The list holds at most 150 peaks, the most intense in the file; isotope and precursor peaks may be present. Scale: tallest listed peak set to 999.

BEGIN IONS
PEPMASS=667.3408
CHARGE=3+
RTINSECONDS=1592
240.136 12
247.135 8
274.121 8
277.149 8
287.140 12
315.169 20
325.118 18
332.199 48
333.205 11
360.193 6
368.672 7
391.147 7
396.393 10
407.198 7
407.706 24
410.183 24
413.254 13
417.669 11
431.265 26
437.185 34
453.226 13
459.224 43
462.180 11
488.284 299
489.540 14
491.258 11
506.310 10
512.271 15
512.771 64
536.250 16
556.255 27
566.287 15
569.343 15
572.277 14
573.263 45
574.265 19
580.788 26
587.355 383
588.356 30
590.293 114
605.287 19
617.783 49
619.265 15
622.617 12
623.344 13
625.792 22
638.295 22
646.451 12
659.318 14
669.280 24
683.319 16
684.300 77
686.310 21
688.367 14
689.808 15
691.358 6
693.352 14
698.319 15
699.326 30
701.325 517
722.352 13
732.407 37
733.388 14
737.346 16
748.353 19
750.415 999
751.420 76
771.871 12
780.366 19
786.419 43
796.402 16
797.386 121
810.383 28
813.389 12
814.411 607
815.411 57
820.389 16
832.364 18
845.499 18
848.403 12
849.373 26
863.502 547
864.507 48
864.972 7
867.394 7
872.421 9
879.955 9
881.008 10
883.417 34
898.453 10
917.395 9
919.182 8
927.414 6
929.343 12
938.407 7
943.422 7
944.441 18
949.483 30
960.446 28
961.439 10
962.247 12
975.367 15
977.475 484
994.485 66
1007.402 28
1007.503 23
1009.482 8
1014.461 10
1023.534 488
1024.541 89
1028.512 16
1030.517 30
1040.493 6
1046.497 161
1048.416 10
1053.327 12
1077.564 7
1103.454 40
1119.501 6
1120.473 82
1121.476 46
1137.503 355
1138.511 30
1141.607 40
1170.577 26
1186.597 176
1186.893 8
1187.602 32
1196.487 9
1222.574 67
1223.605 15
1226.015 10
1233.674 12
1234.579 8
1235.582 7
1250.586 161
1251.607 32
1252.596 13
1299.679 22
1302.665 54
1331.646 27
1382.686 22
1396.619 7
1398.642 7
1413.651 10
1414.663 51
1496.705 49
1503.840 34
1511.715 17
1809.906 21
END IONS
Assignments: y3 at 332.199, y4 at 431.265, y5 at 488.284, y6 at 587.355, y7 at 750.415, y8 at 863.502, y9 at 1023.534, y9^2+ at 512.271, y10 at 1186.597, y11 at 1299.679, b4 at 459.224, b5 at 573.263, b5^2+ at 287.140, b6 at 701.325, b7 at 814.411, b7^2+ at 407.706, b8 at 977.475, b9 at 1137.503, b10 at 1250.586, b10^2+ at 625.792, b11 at 1413.651, y3-17 at 315.169, y4-18 at 413.254, y7-17 at 733.388, b6-18 at 683.319, b6-17 at 684.300, b7-18 at 796.402, b7-17 at 797.386, b8-17 at 960.446, b9-18 at 1119.501, b9-17 at 1120.473, b11-17 at 1396.619, b11-18^2+ at 698.319, b12-17^2+ at 748.353, a7 at 786.419, a8 at 949.483, internal-C[Carbamidomethyl]I at 274.121, internal-LYC[Carbamidomethyl] at 437.185, y3 iso1 at 333.205, b5 iso1 at 574.265, y6 iso1 at 588.356, y7 iso1 at 751.420, b7 iso1 at 815.411, y8 iso1 at 864.507, y9 iso1 at 1024.541, b9-17 iso1 at 1121.476, b9 iso1 at 1138.511, y10 iso1 at 1187.602
Match: KDTNNQLYC[Carbamidomethyl]IYVGVGQK (0.99)
Monoisotopic mass: 1998.9833 Da
Mass error: +8.6 ppm
Explained intensity: 75%
Backbone bonds with an ion: 11 of 16
Protein: ATP synthase subunit alpha (atp1, A0A222AK68)
Measured neutral mass: 1999.001 Da

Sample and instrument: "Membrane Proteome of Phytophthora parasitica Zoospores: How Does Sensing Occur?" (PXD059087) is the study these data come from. Taxonomy: Phytophthora nicotianae. Conditions of this sample: material: zoospore flagella membrane fraction; time: zoospore stage; medium: V8 liquid medium, then 2% water agar for 7 days, zoospores released in water; extract: membrane-enriched (Mem-PER), SDS-PAGE gel band in-gel tryptic digest. The proteins had been digested by trypsin. Run on timsTOF Pro.